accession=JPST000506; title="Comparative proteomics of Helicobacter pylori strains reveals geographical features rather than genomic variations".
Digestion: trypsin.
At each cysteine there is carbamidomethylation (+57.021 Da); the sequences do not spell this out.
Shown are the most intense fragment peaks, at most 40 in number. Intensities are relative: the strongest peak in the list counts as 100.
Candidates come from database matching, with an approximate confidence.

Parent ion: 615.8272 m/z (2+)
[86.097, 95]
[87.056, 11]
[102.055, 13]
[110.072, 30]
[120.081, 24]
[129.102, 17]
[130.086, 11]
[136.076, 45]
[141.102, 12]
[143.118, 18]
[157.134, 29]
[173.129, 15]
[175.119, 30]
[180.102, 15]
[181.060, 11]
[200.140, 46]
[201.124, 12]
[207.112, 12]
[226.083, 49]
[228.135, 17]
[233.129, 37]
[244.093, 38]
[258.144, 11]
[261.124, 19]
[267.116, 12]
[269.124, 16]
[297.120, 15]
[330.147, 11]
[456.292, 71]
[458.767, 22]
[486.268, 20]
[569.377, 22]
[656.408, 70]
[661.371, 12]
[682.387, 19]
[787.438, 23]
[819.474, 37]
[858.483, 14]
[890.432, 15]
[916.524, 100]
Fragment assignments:
y1 +R	175.119
y4 +PIA	456.292
y5 +L	569.377
y6 +S	656.408
y7 +Y	819.474
y8 +P	916.524
y8^2+	458.767
b2 +EN	244.093
b2-H2O	226.083
b3-H2O	297.120
a1	102.055
int SL-CO	173.129
int SL	201.124
int PY-CO	233.129
int PY	261.124
Imm-L/I	86.097
Imm-N	87.056
Imm-Y	136.076
Proposed peptides: {"ENAPYSLPIAR": "firm"}
Mods: none
Formula: C55H87N15O17
Intensity explained: 64%
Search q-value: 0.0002
From protein: 6-phosphogluconolactonase (pgl, O25730)
Order taken from the database: E1-N2, P8-A10